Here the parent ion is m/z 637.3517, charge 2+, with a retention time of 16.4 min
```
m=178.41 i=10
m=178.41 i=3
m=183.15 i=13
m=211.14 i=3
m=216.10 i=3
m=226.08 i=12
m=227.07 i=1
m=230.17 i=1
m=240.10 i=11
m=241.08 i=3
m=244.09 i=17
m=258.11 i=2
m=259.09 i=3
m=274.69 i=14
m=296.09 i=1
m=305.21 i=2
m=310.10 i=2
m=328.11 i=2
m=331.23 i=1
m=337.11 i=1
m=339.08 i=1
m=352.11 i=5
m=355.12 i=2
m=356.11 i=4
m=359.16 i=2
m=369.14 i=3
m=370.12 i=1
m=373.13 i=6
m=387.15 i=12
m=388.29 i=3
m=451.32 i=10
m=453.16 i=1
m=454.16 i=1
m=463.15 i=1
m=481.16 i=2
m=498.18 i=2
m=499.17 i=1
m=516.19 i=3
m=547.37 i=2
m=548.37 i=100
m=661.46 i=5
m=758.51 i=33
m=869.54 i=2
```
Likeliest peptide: [Acetyl]-TNEEPLPK[TMTpro] (very strong)
Molecular formula: C50[13C]7H93N11[15N]2O19
Monoisotopic mass: 1272.6886 Da
Precursor mass error: +0.2 ppm
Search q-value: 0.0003
Precursor neutral mass: 1272.689 Da
Interpreted peaks:
- int(PL-28), 183.15
- int(PL), 211.14
- int(NE-28), 216.10
- int(NE-18), 226.08
- b2-18, 240.10
- b2-17, 241.08
- int(NE), 244.09
- b2, 258.11
- int(EE), 259.09
- intact tag, 305.21
- int(NEE-18), 355.12
- a3, 359.16
- b3-18, 369.14
- b3-17, 370.12
- int(NEE), 373.13
- b3, 387.15
- y1, 451.32
- b4-18, 498.18
- b4-17, 499.17
- b4, 516.19
- y2, 548.37
- y3, 661.46
- y4, 758.51
- y5-18, 869.54

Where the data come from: The biological source of the sample is Homo sapiens. The digestion used trypsin. The fragmentation method was HCD, and the measurements were made on Orbitrap Fusion Lumos.